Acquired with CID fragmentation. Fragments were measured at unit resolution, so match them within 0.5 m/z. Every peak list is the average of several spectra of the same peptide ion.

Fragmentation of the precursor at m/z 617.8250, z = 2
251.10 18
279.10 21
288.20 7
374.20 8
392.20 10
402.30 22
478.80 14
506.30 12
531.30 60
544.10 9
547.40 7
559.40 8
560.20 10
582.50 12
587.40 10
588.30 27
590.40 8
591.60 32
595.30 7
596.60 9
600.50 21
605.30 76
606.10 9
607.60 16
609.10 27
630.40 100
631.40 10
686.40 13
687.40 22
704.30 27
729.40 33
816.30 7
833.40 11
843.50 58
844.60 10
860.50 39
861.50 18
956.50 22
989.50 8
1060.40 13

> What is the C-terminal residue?
Arginine [R].

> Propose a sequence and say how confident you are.
DYLNVVENLR (prob. 0.99)

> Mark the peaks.
a2 at 251.10; b2 at 279.10; y2 at 288.20; b3-18 at 374.20; b3 at 392.20; y3 at 402.30; y8(2+) at 478.80; b4 at 506.30; y4 at 531.30; b5-17 at 588.30; b5 at 605.30; parent-18(2+) at 609.10; y5 at 630.40; y5 iso1 at 631.40; b6-18 at 686.40; b6-17 at 687.40; b6 at 704.30; y6 at 729.40; b7-17 at 816.30; b7 at 833.40; y7 at 843.50; y7 iso1 at 844.60; y8 at 956.50; b9 at 1060.40

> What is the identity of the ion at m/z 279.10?
Identity of m/z 279.10: b2 - the first 2 residues (DY), charge 1+.

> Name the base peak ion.
m/z 630.40, ion y5, the last 5 residues (VENLR), charge 1+.

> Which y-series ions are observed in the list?
y2, y3, y4, y5, y6, y7 and y8.